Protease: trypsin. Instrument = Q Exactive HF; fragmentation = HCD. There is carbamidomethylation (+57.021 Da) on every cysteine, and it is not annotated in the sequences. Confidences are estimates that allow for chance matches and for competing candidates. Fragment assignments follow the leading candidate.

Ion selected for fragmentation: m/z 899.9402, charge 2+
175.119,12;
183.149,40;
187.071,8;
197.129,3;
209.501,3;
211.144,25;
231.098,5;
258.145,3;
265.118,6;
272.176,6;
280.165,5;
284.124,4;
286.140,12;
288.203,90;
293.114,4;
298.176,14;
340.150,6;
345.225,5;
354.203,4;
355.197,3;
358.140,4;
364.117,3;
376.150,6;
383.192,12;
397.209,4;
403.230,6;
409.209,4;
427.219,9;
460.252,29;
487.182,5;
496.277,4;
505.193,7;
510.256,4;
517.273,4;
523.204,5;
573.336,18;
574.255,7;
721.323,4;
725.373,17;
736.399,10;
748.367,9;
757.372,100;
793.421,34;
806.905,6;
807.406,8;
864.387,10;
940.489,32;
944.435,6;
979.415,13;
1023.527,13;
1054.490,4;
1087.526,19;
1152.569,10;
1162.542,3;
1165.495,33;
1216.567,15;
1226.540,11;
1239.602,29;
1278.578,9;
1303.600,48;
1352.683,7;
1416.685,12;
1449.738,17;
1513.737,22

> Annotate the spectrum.
y1 = 175.119 | y2 = 288.203 | y3 = 403.230 | y4 = 460.252 | y5 = 573.336 | y6 = 736.399 | y7 = 793.421 | y8 = 940.489 | y9 = 1087.526 | y10 = 1216.567 | y11 = 1303.600 | y12 = 1416.685 | y13 = 1513.737 | y13(2+) = 757.372 | y14(2+) = 806.905 | b2 = 187.071 | b3 = 286.140 | b4 = 383.192 | b5 = 496.277 | b11 = 1226.540 | y9-CH4SO = 1023.527 | y10-CH4SO = 1152.569 | y11-CH4SO = 1239.602 | y12-CH4SO = 1352.683 | y13-CH4SO = 1449.738 | y13-CH4SO(2+) = 725.373 | y13-H2O(2+) = 748.367 | b11-CH4SO = 1162.542 | a3 = 258.145 | a4 = 355.197 | internal PL-CO = 183.149 | internal VP = 197.129 | internal PL = 211.144 | internal PLS-H2O = 280.165 | internal PLS = 298.176 | internal SEM(ox) = 364.117 | internal PLSE = 427.219 | internal PLSEM(ox) = 574.255 | internal PLSEM(ox)F = 721.323 | y14(2+) M+1 = 807.406

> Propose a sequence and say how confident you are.
ADVPLSEM(ox)FGYIGDLR
How sure: near certain
Probable second peptide in the scan: EYTEIWDSMEGDLGR, charge 2, m/z 900.89; its peaks: b2 = 293.114 | y3 = 345.225 | y5 = 517.273 | b4 = 523.204 | y8 = 864.387 | y9 = 979.415 | y10 = 1165.495 | y11 = 1278.578